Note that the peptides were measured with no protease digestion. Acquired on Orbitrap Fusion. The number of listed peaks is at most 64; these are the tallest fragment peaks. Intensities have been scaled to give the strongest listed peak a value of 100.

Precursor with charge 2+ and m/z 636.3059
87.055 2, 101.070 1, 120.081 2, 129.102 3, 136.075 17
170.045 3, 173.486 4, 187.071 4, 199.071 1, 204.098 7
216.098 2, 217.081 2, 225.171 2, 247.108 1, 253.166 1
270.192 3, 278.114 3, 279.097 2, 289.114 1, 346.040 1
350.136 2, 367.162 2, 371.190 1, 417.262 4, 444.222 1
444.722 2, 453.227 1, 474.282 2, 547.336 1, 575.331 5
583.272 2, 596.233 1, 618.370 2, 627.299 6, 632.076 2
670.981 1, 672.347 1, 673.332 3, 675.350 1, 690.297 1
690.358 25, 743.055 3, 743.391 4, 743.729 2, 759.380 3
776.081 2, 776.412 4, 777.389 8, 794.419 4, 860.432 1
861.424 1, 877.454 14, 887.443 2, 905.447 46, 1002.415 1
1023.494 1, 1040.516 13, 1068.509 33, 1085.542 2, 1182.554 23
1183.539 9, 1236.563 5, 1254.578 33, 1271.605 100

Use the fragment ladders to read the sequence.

The precursor has m/z 636.3059 and charge 2+, which gives a neutral mass of 1270.597 Da.

For the y series, read from the C-terminus and start from water plus a proton (19.018):
y2 204.098: +185.080 = a gap that fits A + N, or G + Q (order open)
y3 367.162: +163.064 = Y
y ion 1002.415: +635.253 = an open gap
Gap between the last y ion and the whole peptide (MH+): 269.19 = a gap that fits L/I + R (order open)

Stepping through the b ions from the N-terminus, beginning from a proton (1.007):
b2 270.192: +269.185 = a gap that fits L/I + R (order open)
b3 417.262: +147.070 = F
b4 474.282: +57.020 = G
b5 575.331: +101.049 = T
b6 690.358: +115.027 = D
b7 777.389: +87.031 = S
b8 905.447: +128.058 = Q
b9 1068.509: +163.062 = Y
b10 1182.554: +114.045 = N
MH+ less water exceeds the last b ion by 71.04, corresponding to A

These singly charged ions give only part of the sequence: {269.185}FGTDSQYNA.

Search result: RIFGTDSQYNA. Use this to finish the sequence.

269.185 = RI (calculated 269.185)
The peptide's calculated mass is 1270.594 Da.

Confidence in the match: 0.99
Identified fragments:
204.098,y2
367.162,y3
1002.415,y9
270.192,b2
417.262,b3
474.282,b4
575.331,b5
690.358,b6
777.389,b7
905.447,b8
453.227,b8²⁺
1068.509,b9
1182.554,b10
187.071,y2-NH3
350.136,y3-NH3
253.166,b2-NH3
672.347,b6-H2O
673.332,b6-NH3
759.380,b7-H2O
887.443,b8-H2O
444.222,b8-H2O²⁺
583.272,b10-NH3²⁺
547.336,a5
877.454,a8
1040.516,a9
627.299,prec-H2O²⁺
1271.605,prec
199.071,TD-H2O internal
216.098,SQ internal
217.081,TD internal
278.114,YN internal
87.055,immonium N
101.070,immonium Q
120.081,immonium F
136.075,immonium Y